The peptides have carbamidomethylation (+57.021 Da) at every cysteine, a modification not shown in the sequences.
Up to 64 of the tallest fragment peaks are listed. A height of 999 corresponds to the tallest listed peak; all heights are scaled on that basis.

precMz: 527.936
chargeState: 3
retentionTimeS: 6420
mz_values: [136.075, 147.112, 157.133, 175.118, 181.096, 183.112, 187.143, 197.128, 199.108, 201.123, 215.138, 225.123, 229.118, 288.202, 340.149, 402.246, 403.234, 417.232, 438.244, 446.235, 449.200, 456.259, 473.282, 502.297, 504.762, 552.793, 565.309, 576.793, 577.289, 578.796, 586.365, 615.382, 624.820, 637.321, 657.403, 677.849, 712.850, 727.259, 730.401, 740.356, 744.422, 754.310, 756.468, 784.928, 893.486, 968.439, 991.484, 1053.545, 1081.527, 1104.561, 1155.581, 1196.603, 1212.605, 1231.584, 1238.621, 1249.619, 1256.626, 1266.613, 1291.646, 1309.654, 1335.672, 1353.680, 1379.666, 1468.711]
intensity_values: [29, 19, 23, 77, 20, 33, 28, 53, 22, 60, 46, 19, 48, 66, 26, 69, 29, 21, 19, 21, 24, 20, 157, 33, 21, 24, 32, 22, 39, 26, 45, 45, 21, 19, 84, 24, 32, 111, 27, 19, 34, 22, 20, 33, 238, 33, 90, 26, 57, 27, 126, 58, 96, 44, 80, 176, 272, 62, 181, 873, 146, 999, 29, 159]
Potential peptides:
1. IDPTFDVVAIAGLGR and a calcium ion in place of two protons (+37.947 Da), position not fixed by the fragments, 90%
Source protein: Cytosol aminopeptidase (g.23115, A0A1B6EK62) | Residues: 111-125 | Observed mass: 1580.786 Da
Peak annotations: {"1353.680": "y13", "1256.626": "y12", "1468.711": "y14", "473.282": "y5", "1335.672": "y13-H2O", "1155.581": "y11", "727.259": "b6", "991.484": "y10-NH3", "657.403": "y7", "1238.621": "y12-H2O", "175.118": "y1", "402.246": "y4", "201.123": "a2", "229.118": "b2", "586.365": "y6", "199.108": "PT internal", "504.762": "y10 2+", "756.468": "y8", "456.259": "y5-NH3", "181.096": "PT-H2O internal"}

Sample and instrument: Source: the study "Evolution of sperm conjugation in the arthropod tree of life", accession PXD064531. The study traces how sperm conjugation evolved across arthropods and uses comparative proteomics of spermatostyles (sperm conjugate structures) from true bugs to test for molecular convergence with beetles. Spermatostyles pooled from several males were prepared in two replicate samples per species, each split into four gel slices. The sample: organism: Cuerna striata; material: spermatostyles (pooled from several males); extract: SDS-PAGE gel slice, in-gel tryptic digest; fraction: gel slice 2. Digestion enzyme: trypsin. The instrument used was Orbitrap Fusion Lumos.